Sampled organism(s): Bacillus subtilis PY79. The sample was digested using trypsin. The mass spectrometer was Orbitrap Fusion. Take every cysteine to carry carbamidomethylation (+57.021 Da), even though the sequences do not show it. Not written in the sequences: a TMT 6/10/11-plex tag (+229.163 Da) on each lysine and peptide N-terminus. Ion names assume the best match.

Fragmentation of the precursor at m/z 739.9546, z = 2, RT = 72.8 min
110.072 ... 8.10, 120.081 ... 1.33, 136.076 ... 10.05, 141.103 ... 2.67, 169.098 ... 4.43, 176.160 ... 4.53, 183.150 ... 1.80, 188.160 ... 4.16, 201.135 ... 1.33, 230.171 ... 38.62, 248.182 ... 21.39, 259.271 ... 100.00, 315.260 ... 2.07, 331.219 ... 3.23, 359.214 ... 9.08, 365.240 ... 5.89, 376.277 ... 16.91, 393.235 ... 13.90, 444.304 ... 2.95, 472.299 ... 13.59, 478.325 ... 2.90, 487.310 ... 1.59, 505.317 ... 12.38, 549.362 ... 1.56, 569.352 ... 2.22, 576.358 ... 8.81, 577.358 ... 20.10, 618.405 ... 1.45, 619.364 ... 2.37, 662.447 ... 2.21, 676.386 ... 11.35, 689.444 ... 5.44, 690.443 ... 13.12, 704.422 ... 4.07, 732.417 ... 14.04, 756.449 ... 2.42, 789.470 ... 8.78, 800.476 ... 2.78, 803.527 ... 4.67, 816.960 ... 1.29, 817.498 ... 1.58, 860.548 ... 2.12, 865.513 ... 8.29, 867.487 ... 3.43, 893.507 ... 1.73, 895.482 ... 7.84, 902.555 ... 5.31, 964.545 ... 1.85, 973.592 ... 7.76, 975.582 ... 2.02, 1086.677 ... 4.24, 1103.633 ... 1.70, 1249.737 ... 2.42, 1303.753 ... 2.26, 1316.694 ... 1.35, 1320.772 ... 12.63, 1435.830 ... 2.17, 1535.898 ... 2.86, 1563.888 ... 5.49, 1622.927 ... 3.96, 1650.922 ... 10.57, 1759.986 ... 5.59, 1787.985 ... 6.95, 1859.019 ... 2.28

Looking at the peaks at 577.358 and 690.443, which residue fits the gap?
With a residue mass of 113.084, leucine or isoleucine (L/I) matches the gap of 113.085.

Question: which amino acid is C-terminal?
Lysine, K.

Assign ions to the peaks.
376.277 y1 | 505.317 y2 | 619.364 y3 | 676.386 y4 | 789.470 y5 | 902.555 y6 | 973.592 y7 | 1086.677 y8 | 393.235 b1 | 577.358 b3 | 690.443 b4 | 803.527 b5 | 860.548 b6 | 1103.633 b8 | 487.310 y2-H2O | 365.240 a1 | 478.325 a2 | 549.362 a3 | 662.447 a4 | 136.076 Imm-Y | 230.171 whole tag

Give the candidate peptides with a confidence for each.
YLALLGNEK
Probability correct: 0.99
Other candidates: none